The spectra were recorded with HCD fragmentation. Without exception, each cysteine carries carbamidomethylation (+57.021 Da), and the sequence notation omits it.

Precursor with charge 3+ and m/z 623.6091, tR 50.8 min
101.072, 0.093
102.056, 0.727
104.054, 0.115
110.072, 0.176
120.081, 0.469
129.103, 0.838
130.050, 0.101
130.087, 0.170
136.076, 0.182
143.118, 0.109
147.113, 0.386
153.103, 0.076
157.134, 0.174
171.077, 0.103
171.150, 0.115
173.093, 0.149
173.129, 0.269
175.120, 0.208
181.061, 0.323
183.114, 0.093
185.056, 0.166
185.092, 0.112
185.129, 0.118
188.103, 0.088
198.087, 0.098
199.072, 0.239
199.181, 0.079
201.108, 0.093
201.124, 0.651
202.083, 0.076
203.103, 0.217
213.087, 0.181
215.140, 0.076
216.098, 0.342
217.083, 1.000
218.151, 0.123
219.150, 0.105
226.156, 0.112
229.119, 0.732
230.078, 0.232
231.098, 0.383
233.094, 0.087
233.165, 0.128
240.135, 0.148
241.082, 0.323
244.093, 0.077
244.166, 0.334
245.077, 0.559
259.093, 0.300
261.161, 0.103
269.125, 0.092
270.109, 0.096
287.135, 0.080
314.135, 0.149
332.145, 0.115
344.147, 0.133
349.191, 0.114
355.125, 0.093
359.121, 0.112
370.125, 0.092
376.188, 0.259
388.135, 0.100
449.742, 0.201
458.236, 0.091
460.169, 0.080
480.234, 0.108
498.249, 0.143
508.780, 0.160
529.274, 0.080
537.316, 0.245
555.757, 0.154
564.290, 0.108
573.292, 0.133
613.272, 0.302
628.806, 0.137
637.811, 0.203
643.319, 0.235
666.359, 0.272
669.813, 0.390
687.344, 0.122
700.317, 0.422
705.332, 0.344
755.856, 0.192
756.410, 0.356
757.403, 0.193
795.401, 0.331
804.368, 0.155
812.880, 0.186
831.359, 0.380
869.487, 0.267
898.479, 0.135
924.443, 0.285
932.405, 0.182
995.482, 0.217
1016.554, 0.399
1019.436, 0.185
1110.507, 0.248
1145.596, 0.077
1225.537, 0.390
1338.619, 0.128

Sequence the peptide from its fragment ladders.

The precursor m/z of 623.6091 at charge 3+ translates to a neutral mass of 1867.805 Da.

y ions read from the C-terminal end; the starting point is water plus a proton (19.018):
y1 147.113: +128.095 = K
y? 537.316: +390.203 = an unresolved gap
y? 666.359: +129.043 = E
y? 795.401: +129.042 = E
y? 924.443: +129.042 = E
y? 995.482: +71.039 = A
y? 1110.507: +115.025 = D
y? 1225.537: +115.030 = D
y? 1338.619: +113.082 = L/I
Intact peptide (MH+) less the final y ion: 530.19 = an unresolved gap

From the N-terminus, the b series, with one proton (1.007) as its origin:
b2 245.077: +244.070 = perhaps D + E, or M(+15.99) + P (order unknown)
b3 359.121: +114.044 = N
b4 460.169: +101.048 = T

Between the cleavages of b 460.169 and y 1338.619, by the precursor mass: 71.03 = A

Partial sequence: (244.070 Da)NTALDDAEEE(390.203 Da)K. Mass does not tell L from I, so L stands for either.

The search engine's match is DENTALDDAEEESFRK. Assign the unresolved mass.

DE accounts for the 244.070 gap (calc. 244.070).
SFR accounts for the 390.203 gap (calc. 390.202).
Total: 1867.807 Da calculated, 1867.805 Da from the precursor.

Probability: 99%
Fragment matches: immonium E at 102.06, immonium F at 120.08, y(1)-H2O at 129.10, y(1)-NH3 at 130.09, y(1) at 147.11, a(2) at 217.08, b(2) at 245.08, int. NTA-H2O at 269.13, int. NTA at 287.14, int. LDD at 344.15, b(3) at 359.12, int. EEE-H2O at 370.13, int. EEE at 388.14, b(4) at 460.17, y(8)++ at 498.25, y(4) at 537.32, y(9)++ at 555.76, y(10)++ at 613.27, y(5) at 666.36, y(11)++ at 669.81, y(12)++ at 705.33, y(13)++ at 755.86, y(6) at 795.40, y(14)-NH3++ at 804.37, y(14)++ at 812.88, y(7) at 924.44, y(8) at 995.48, y(9) at 1110.51, y(10) at 1225.54, y(11) at 1338.62